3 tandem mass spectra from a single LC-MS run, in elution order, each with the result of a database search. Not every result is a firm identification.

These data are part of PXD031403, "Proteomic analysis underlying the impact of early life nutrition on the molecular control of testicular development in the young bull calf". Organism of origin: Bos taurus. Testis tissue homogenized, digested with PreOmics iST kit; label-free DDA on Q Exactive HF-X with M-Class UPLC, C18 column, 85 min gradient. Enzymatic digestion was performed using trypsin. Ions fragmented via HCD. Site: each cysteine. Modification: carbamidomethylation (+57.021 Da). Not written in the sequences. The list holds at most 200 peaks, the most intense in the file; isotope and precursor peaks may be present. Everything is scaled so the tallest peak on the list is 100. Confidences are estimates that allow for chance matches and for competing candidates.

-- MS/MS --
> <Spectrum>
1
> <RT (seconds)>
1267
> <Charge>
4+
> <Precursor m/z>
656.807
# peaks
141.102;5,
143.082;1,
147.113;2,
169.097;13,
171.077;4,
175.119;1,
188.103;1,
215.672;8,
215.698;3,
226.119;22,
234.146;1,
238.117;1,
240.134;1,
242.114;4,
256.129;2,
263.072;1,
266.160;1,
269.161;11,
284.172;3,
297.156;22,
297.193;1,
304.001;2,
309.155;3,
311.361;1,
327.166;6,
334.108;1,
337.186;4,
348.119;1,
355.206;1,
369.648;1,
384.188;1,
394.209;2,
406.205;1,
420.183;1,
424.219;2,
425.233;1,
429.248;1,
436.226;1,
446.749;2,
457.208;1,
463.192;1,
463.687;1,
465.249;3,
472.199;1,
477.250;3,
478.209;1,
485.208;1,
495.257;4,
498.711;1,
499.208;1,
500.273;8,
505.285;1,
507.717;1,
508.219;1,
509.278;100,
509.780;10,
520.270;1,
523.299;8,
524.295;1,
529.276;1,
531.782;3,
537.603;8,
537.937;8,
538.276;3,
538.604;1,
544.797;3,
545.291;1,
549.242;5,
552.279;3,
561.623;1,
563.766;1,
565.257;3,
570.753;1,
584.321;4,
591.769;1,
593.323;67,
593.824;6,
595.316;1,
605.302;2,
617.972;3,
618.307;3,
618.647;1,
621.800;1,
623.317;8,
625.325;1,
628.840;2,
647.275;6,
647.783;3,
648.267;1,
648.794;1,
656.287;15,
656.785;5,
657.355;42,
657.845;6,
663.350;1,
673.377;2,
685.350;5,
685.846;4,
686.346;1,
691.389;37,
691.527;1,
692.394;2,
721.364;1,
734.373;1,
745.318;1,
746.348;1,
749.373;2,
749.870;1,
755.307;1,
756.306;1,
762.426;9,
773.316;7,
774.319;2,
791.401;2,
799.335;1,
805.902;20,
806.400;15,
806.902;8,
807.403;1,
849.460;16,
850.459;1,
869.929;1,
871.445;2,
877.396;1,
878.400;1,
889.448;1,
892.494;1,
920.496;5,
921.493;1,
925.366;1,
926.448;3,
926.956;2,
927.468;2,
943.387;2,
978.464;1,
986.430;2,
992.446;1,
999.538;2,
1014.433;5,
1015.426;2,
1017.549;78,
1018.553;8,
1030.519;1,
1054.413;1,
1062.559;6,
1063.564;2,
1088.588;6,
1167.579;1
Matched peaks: 147.113 y1; 429.248 y5; 446.749 y10++; 463.192 b10-H2O++; 463.687 b10-NH3++; 472.199 b10++; 498.711 b11-H2O++; 499.208 b11-NH3++; 507.717 b11++; 508.219 b11++ M+1; 531.782 y12++; 537.603 y18+++; 537.937 y18+++ M+1; 538.276 y18+++ M+2; 617.972 y21+++; 618.307 y21+++ M+1; 618.647 y21+++ M+2; 685.350 y15++; 685.846 y15++ M+1; 686.346 y15++ M+2; 749.373 y17++; 749.870 y17++ M+1; 755.307 b8-H2O; 773.316 b8; 774.319 b8 M+1; 805.902 y18++; 806.400 y18++ M+1; 806.902 y18++ M+2; 807.403 y18++ M+3; 869.929 y20++; 892.494 y10; 925.366 b10-H2O; 926.448 y21++; 926.956 y21++ M+1; 943.387 b10; 986.430 a11; 1014.433 b11; 1062.559 y12; 1063.564 y12 M+1
Suggested sequence: GDRGENGSP(ox)GAP(ox)GAP(ox)GHP(ox)GPP(ox)GPVGPAGK (doubtful, 35%)

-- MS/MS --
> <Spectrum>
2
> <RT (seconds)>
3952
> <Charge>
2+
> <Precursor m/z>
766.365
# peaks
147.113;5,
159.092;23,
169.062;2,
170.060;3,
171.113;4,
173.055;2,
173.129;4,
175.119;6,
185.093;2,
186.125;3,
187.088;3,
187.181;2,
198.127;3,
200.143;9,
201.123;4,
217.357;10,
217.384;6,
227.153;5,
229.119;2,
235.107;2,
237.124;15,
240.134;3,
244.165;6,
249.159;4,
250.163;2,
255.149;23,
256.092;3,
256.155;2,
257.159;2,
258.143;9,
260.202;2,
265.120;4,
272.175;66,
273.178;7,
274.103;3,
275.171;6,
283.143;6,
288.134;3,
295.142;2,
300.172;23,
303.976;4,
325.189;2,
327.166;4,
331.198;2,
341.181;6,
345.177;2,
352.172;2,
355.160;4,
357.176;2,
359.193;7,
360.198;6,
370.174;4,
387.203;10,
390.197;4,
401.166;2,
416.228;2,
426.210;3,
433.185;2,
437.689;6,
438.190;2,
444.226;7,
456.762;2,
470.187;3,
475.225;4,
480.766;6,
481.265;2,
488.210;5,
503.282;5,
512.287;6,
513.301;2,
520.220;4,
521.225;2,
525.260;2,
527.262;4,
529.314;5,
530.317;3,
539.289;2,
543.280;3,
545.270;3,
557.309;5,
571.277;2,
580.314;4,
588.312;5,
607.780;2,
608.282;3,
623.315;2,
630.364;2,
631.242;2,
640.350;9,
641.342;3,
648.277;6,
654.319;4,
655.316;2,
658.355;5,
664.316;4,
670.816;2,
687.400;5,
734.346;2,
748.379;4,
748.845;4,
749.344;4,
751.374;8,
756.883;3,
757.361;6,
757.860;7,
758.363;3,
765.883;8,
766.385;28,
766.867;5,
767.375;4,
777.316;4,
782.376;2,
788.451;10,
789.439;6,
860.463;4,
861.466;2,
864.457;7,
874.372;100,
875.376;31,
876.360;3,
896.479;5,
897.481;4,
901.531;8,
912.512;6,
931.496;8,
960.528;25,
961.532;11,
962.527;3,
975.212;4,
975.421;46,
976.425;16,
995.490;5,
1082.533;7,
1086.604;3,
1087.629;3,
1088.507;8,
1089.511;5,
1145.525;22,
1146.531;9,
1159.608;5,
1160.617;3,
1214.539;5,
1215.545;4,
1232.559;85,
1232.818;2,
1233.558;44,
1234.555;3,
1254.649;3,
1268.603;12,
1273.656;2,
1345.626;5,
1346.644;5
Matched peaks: 159.092 imm. W; 171.113 GL internal; 173.129 LS-CO internal; 175.119 y1; 201.123 LS internal; 240.134 LSG-H2O internal; 258.143 LSG internal; 300.172 b2; 359.193 SGLT internal; 387.203 b3; 416.228 a4; 426.210 b4-H2O; 437.689 y7++; 438.190 y7++ M+1; 444.226 b4; 488.210 y8++; 529.314 a5; 530.317 a5 M+1; 557.309 b5; 607.780 y11-H2O++; 608.282 y11-H2O++ M+1; 630.364 a6; 640.350 b6-H2O; 648.277 y5; 658.355 b6; 664.316 y12-H2O++; 757.361 precursor-H2O++; 757.860 precursor-H2O++ M+1; 758.363 precursor-H2O++ M+2; 777.316 y6; 874.372 y7; 875.376 y7 M+1; 975.421 y8; 976.425 y8 M+1; 995.490 b9-H2O; 1088.507 y9; 1089.511 y9 M+1; 1145.525 y10; 1146.531 y10 M+1; 1214.539 y11-H2O; 1215.545 y11-H2O M+1; 1232.559 y11; 1233.558 y11 M+1; 1234.555 y11 M+2
Suggested sequence: WLSGLTPEQ(deam)SCPR (tentative, 50%)

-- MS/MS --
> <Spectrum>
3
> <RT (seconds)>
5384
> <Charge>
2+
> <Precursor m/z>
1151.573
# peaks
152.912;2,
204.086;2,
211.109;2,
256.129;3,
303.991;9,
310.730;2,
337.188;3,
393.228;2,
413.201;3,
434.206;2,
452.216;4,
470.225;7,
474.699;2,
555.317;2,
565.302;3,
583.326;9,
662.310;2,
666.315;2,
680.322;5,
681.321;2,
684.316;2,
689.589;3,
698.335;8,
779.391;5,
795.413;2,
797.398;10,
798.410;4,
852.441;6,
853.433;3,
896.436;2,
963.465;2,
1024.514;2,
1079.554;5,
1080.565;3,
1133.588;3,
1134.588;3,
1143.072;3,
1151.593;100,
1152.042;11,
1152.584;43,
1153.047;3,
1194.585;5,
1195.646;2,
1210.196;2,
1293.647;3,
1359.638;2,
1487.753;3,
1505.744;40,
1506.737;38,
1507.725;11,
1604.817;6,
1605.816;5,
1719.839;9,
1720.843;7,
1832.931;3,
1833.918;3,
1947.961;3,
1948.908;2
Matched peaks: 583.326 y4; 779.391 b8-NH3; 795.413 y6; 852.441 y7; 963.465 y8-NH3; 1079.554 y9; 1080.565 y9 M+1; 1194.585 y10; 1293.647 y11; 1487.753 y13-H2O; 1505.744 y13; 1506.737 y13 M+1
Suggested sequence: GPKVDIDAPDVDVQGPDWHLK via the M+1 peak (fairly confident, 90%)